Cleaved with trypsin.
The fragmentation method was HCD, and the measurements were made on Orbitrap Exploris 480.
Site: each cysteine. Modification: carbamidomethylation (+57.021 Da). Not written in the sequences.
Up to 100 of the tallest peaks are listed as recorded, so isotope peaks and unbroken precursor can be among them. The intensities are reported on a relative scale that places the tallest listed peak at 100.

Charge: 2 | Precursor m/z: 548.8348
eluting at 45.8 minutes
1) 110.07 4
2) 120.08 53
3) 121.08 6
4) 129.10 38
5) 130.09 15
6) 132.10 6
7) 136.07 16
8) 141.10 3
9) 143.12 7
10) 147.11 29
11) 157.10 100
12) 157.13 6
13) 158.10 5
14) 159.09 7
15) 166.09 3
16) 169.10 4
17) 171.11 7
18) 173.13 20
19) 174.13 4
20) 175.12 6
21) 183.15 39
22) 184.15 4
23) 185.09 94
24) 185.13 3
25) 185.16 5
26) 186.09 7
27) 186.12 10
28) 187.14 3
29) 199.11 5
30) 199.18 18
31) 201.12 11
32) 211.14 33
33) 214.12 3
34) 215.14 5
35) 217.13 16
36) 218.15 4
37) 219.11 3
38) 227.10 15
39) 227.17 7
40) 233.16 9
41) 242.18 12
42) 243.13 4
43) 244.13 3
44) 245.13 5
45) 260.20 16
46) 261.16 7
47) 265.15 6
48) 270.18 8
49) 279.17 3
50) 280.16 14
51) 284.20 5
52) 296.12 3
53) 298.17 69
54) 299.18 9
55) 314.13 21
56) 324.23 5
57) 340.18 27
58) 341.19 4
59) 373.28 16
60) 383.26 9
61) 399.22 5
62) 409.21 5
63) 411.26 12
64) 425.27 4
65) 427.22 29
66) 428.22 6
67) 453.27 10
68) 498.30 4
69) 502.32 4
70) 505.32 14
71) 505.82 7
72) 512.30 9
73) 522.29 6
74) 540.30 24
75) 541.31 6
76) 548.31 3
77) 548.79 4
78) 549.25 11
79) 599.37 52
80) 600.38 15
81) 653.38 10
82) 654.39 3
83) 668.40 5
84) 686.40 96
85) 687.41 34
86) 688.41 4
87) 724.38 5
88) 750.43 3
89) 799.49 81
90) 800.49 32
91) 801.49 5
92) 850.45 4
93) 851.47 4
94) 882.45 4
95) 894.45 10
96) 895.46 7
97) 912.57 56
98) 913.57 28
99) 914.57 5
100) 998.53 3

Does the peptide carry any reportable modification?
Modifications to report: none.

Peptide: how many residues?
The peptide is 10 residues long.

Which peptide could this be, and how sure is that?
SPLISPELLK (99%)

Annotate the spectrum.
ion	m/z
y1-H2O	129.10
y1-NH3	130.09
y1	147.11
a2	157.10
a2 iso1	158.10
internal IS-CO	173.13
internal IS-CO iso1	174.13
internal PL-CO	183.15
internal PL-CO iso1	184.15
b2	185.09
b2 iso1	186.09
internal PE-CO	199.11
internal LI-CO	199.18
internal IS	201.12
internal PL	211.14
internal EL-CO	215.14
internal PE	227.10
internal LI	227.17
y2-H2O	242.18
internal EL	243.13
y2	260.20
a3	270.18
b3-H2O	280.16
internal SPE-H2O	296.12
b3	298.17
b3 iso1	299.18
internal SPE	314.13
internal PLI	324.23
internal PEL	340.18
internal PEL iso1	341.19
y3	373.28
a4	383.26
b4	411.26
internal ISPE	427.22
internal ISPE iso1	428.22
internal PELL	453.27
y4	502.32
y9²⁺	505.32
y9²⁺ iso1	505.82
y5	599.37
y5 iso1	600.38
y6-H2O	668.40
y6	686.40
y6 iso1	687.41
y6 iso2	688.41
b7	724.38
y7	799.49
y7 iso1	800.49
y7 iso2	801.49
y8	912.57
y8 iso1	913.57
y8 iso2	914.57

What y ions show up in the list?
y1, y2, y3, y4, y5, y6, y7, y8 and y9.

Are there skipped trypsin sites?
No missed cleavages.

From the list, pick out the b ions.
b2, b3, b4 and b7.

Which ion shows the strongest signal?
m/z 157.10, ion a2, the first 2 residues (SP), charge 1+, minus CO.